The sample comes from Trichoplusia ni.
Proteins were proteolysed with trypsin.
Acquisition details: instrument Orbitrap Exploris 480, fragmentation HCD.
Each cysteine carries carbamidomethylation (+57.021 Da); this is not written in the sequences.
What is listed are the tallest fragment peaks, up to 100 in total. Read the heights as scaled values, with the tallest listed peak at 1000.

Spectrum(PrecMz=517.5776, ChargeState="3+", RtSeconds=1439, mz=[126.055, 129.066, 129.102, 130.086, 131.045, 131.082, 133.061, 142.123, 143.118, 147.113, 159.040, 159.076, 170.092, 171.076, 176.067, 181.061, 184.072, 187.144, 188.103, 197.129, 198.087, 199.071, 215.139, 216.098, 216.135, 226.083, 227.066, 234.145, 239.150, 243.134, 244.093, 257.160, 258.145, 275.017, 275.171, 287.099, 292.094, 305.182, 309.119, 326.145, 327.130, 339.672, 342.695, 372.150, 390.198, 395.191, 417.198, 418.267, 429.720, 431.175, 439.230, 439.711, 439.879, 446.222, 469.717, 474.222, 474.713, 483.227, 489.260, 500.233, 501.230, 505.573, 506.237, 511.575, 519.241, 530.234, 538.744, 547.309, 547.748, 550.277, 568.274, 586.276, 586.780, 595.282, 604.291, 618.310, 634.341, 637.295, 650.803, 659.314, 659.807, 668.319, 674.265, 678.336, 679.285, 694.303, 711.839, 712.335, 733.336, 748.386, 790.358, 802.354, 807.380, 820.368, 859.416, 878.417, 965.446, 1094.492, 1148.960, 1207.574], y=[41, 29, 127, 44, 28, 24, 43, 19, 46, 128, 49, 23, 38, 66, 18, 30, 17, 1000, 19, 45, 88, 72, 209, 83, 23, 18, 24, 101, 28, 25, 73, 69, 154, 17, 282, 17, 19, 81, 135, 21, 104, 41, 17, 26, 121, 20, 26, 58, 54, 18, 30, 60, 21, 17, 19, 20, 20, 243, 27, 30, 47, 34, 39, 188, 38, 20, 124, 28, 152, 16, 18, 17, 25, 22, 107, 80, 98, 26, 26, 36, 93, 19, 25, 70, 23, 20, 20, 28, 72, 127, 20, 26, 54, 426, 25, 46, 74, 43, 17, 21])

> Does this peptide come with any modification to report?
No modifications to list.

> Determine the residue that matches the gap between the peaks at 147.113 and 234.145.
They sit 87.032 apart, and that matches serine (S) (residue mass 87.032).

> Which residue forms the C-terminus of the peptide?
Lysine [K].

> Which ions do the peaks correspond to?
129.102 [y1-H2O]; 130.086 [y1-NH3]; 147.113 [y1]; 188.103 [a2]; 198.087 [b2-H2O]; 199.071 [b2-NH3]; 216.098 [b2]; 216.135 [y2-H2O]; 234.145 [y2]; 326.145 [b3-H2O]; 327.130 [b3-NH3]; 339.672 [y5 2+]; 395.191 [y6-H2O 2+]; 439.230 [b4-H2O]; 439.711 [y7 2+]; 474.222 [y8-H2O 2+]; 474.713 [y8-NH3 2+]; 483.227 [y8 2+]; 511.575 [p-H2O 3+]; 538.744 [y9-H2O 2+]; 547.748 [y9 2+]; 550.277 [y4]; 568.274 [b5-H2O]; 595.282 [y10-H2O 2+]; 604.291 [y10 2+]; 659.314 [y11-H2O 2+]; 659.807 [y11-NH3 2+]; 668.319 [y11 2+]; 678.336 [y5]; 694.303 [b12-NH3 2+]; 711.839 [y12 2+]; 712.335 [y12 2+ isotope]; 790.358 [y6-NH3]; 807.380 [y6]; 878.417 [y7]; 965.446 [y8]; 1094.492 [y9]; 1207.574 [y10]

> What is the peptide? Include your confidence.
QSQLESAEQRCSK (99%)